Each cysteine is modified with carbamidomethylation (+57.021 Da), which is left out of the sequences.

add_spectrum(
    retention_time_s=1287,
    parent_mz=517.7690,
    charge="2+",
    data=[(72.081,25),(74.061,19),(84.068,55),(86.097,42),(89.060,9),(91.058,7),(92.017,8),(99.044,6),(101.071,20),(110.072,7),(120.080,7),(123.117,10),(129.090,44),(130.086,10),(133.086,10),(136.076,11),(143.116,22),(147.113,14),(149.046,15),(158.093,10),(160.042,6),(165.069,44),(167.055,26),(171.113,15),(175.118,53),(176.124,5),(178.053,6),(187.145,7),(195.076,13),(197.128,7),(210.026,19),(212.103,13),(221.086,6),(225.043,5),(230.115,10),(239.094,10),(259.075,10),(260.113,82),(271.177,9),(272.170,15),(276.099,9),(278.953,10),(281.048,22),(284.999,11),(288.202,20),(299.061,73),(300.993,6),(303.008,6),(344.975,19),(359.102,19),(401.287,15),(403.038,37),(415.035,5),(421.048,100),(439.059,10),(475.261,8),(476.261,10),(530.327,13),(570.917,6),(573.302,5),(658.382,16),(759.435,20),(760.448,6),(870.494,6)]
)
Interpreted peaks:
ion	m/z
y1	175.118
y2	288.202
y3	401.287
y4	530.327
y5	658.382
y6	759.435
b2	276.099
y1-NH3	158.093
y2-NH3	271.177
b2-CH4SO	212.103
b2-NH3	259.075
imm(T)	74.061
imm(L/I)	86.097
imm(Q)	101.071
y1 isotope	176.124
Proposed peptide: M(+15.99)QTQEILR [99%]
Modifications: oxidation on M1
Theoretical neutral mass: 1033.5226 Da
Bond coverage: 6 of 7
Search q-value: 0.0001
Species: Mus musculus
Precursor neutral mass: 1033.523 Da

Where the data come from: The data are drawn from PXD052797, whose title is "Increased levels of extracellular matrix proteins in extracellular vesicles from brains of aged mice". Taxon: Mus musculus. Experimental condition: strain: C57BL/6J; material: brain extracellular vesicles. Digestion was done with trypsin. Source instrument: Q Exactive HF.